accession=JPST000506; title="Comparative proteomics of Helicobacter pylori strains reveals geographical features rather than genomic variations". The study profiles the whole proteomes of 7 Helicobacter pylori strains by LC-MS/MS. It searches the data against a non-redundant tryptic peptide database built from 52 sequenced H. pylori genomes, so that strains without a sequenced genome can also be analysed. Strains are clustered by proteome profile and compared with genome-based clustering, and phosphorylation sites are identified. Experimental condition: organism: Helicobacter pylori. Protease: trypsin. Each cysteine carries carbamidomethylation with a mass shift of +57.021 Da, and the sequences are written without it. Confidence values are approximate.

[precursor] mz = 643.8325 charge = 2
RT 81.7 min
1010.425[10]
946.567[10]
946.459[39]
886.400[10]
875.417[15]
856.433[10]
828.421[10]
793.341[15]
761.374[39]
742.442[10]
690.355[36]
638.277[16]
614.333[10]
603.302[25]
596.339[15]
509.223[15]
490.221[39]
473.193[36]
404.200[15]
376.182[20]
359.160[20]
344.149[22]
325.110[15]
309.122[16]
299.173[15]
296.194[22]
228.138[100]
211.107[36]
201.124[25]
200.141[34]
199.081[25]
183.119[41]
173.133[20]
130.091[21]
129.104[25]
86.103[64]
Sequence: LNIANASLNNDK [firm]
Modified residues: none; Elemental formula: C53H91N17O20; Cleavages seen: 8 of 11; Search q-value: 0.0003; Precursor neutral mass: 1285.650 Da; Stretches of unproven order: L1-N2, N10-K12
Peaks accounted for:
mz,ion
200.141,a2
201.124,internal SL
211.107,b2-NH3
228.138,b2
299.173,internal NIA
359.160,y3-NH3
376.182,y3
473.193,y4-NH3
490.221,y4
603.302,y5
690.355,y6
761.374,y7
875.417,y8
946.459,y9